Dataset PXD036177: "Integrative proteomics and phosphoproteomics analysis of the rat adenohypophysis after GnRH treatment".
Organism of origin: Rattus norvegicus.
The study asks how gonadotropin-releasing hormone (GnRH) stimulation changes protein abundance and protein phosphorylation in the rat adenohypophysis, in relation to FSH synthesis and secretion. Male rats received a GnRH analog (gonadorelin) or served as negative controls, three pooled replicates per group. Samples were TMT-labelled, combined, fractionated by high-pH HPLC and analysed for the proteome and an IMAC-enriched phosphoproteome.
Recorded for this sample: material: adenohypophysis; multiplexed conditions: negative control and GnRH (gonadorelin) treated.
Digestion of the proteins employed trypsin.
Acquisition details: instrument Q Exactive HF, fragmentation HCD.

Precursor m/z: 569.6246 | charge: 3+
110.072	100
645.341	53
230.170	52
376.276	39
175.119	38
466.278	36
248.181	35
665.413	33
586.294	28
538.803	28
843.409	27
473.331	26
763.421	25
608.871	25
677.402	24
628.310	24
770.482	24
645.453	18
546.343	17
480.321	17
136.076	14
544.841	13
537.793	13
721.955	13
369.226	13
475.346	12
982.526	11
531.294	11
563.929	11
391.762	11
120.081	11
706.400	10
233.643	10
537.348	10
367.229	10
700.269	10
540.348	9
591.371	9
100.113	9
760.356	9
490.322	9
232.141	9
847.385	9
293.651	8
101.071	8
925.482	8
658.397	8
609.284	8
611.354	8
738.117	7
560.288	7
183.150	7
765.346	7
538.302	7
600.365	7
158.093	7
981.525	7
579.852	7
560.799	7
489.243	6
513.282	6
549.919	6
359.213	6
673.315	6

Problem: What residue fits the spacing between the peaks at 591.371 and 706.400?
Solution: gap=115.029; residue=asparagine (N) with deamidation; residue mass=115.027

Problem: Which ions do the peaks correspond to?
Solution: 175.119 [y1 +R] | 489.243 [y4 +GQE] | 586.294 [y5 +P] | 293.651 [y5 2+] | 760.356 [y7 +SS] | 847.385 [y8 +S] | 490.322 [b2 +[TMT6plex]-FL] | 591.371 [b3 +T] | 706.400 [b4 +N[Deamidated]] | 763.421 [b5 +G] | 158.093 [y1-NH3] | 101.071 [imm Q] | 120.081 [imm F] | 230.170 [tag ion]

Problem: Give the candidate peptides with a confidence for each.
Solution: [TMT6plex]-FLTN[Deamidated]GPSSSPGQER
ID confidence: 99%
Other possibilities: n/a

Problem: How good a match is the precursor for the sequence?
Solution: Theory gives m/z 569.6231; the error is then +2.7 ppm.

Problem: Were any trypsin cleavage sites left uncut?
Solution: Missed sites: 0.

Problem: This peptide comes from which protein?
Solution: Myosin heavy chain 14 (Myh14, A0A8I6A9A3), residues 333 to 346.